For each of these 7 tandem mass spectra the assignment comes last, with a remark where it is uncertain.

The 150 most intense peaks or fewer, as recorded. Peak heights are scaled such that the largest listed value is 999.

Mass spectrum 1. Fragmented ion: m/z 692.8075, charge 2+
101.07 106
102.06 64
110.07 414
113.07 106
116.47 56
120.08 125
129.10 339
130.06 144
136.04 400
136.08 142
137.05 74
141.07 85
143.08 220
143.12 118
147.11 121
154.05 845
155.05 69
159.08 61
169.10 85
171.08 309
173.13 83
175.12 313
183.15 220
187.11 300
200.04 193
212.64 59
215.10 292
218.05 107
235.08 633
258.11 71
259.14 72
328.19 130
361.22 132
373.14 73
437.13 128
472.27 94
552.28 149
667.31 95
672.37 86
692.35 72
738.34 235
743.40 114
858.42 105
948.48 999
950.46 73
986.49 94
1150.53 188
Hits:
* SM[+15.9949]SDPIADM[+31.9898]LTR, strong, 85%
Taxon: Cupriavidus necator
Identified fragments:
171.08 b2-CH4SO
175.12 y1
235.08 b2
258.11 b3-CH4SO
259.14 y2-NH3
437.13 b4
552.28 y4
667.31 y5
738.34 y6
948.48 y8
1150.53 y10

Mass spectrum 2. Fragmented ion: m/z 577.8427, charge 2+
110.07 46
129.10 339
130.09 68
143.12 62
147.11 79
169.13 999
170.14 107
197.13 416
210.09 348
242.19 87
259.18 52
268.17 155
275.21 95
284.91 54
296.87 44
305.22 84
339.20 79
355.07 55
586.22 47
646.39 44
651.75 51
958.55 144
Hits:
* [+26.0157]-AVAAAVEELKK, moderate, 75%
Identified fragments:
129.10 y1-H2O
130.09 y1-NH3
147.11 y1
169.13 a2
170.14 a2 13C
197.13 b2
242.19 internal-LK
268.17 b3
275.21 y2
339.20 b4
958.55 y9

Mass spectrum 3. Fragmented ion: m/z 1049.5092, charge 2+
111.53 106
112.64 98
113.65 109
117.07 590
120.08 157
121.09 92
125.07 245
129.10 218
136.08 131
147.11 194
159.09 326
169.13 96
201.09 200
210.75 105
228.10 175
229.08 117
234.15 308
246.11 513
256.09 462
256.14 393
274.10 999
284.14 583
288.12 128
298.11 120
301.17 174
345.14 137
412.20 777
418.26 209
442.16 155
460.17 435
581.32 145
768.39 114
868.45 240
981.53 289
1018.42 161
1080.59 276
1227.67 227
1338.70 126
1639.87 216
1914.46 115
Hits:
* [+57.0215]-SEADPWQFVITADYALSK, moderate, 70%
Identified fragments:
117.07 a1
120.08 imm. F
129.10 y1-H2O
136.08 imm. Y
147.11 y1
159.09 imm. W
201.09 internal-EA
234.15 y2
246.11 a2
256.09 b2-H2O
256.14 internal-PW-CO
274.10 b2
284.14 internal-PW
288.12 internal-TAD
345.14 b3
412.20 internal-PWQ
418.26 y4
442.16 b4-H2O
460.17 b4
581.32 y5
868.45 y8
981.53 y9
1018.42 b8
1080.59 y10
1227.67 y11
1338.70 y12-NH3

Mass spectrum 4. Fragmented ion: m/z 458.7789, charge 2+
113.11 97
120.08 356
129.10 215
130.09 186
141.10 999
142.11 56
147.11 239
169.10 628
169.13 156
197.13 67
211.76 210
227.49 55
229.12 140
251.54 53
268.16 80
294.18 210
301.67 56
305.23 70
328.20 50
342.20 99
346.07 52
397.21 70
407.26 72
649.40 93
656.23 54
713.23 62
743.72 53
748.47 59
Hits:
* [+26.0157]-AAVELLFK, strong, 85%
Taxon: Cupriavidus necator
Identified fragments:
120.08 imm. F
129.10 y1-H2O
130.09 y1-NH3
141.10 a2
142.11 a2 13C
147.11 y1
169.10 b2
229.12 internal-VE
268.16 b3
294.18 y2
342.20 internal-VEL
397.21 b4
407.26 y3
649.40 y5
748.47 y6

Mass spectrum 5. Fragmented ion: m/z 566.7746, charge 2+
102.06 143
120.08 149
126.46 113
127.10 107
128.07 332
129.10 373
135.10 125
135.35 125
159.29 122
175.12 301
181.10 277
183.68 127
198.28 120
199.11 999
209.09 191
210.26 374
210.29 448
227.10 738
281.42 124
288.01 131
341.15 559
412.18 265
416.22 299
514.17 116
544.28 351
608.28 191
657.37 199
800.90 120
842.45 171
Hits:
* [+26.0157]-EANALQGTM[+15.9949]R, strong, 90%
Taxon: Cupriavidus necator
Identified fragments:
102.06 imm. E
128.07 a1
175.12 y1
199.11 a2
209.09 b2-H2O
227.10 b2
341.15 b3
412.18 b4
416.22 y4-CH4SO
544.28 y5-CH4SO
608.28 y5
657.37 y6-CH4SO
842.45 y8-CH4SO

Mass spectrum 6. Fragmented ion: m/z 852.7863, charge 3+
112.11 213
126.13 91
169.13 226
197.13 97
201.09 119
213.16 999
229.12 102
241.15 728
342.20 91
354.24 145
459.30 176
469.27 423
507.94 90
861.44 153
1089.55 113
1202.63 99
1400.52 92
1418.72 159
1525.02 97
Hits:
* [+26.0157]-TLIDLVAESGISELEVTEGDGKVR, weak, 40%
Identified fragments:
201.09 internal-AE
213.16 a2
229.12 internal-ID
241.15 b2
342.20 internal-LID
354.24 b3
459.30 y4
469.27 b4
861.44 y8
1089.55 y10
1202.63 y11
1418.72 y13

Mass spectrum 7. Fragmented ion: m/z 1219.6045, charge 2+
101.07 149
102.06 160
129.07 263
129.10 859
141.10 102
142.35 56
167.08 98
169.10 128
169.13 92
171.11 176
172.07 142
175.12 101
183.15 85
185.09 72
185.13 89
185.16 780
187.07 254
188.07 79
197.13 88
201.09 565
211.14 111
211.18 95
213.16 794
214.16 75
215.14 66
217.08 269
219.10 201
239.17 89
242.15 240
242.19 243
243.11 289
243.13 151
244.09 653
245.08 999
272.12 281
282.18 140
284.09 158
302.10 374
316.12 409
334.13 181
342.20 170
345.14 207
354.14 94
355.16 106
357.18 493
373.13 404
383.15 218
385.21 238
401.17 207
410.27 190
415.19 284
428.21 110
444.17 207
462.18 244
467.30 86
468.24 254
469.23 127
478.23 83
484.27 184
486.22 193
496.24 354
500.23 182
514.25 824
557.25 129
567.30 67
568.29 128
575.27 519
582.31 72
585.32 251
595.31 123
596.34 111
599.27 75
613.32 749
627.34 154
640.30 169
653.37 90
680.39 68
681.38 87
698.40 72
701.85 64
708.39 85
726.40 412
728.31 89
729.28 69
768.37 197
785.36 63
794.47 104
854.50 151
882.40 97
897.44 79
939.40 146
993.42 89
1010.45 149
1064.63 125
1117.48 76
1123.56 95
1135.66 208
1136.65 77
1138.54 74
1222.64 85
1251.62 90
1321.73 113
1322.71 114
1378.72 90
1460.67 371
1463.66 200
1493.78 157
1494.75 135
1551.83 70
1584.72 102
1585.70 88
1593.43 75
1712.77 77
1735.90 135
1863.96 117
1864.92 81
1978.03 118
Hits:
* VLEGDVLKPLAGEGN[+0.9840]GANGALGADEA, moderate, 80%
* VLEGDVLKPLAGEGNGAN[+0.9840]GALGADEA, very weak, 15%
Taxon: Cupriavidus necator
Identified fragments under the best match:
102.06 imm. E
185.16 a2
201.09 y2-H2O
213.16 b2
214.16 b2 13C
219.10 y2
242.15 internal-LAG
243.11 internal-GAN
244.09 internal-GEG
272.12 internal-GDV
282.18 internal-PLA
284.09 internal-EGD-H2O
302.10 internal-EGD
316.12 y3-H2O
334.13 y3
342.20 b3
357.18 internal-LGAD
385.21 internal-GDVL
401.17 internal-EGDV
410.27 internal-KPLA
444.17 y5-H2O
462.18 y5
468.24 internal-PLAGE
496.24 b5-H2O
514.25 b5
557.25 y6-H2O
575.27 y6
585.32 a6
595.31 b6-H2O
613.32 b6
681.38 b14-NH3(2+)
708.39 b7-H2O
726.40 b7
854.50 b8
1064.63 b10
1117.48 y13
1135.66 b11
1321.73 b13
1493.78 b15
1584.72 y18
1735.90 b18
1863.96 b20

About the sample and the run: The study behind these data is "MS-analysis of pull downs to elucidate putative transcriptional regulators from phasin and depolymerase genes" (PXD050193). Sampled organism(s): Cupriavidus necator H16. The protease used was trypsin. The data come from Q Exactive HF. Processing: isotope clusters collapsed and converted to charge 1; other peaks left as measured.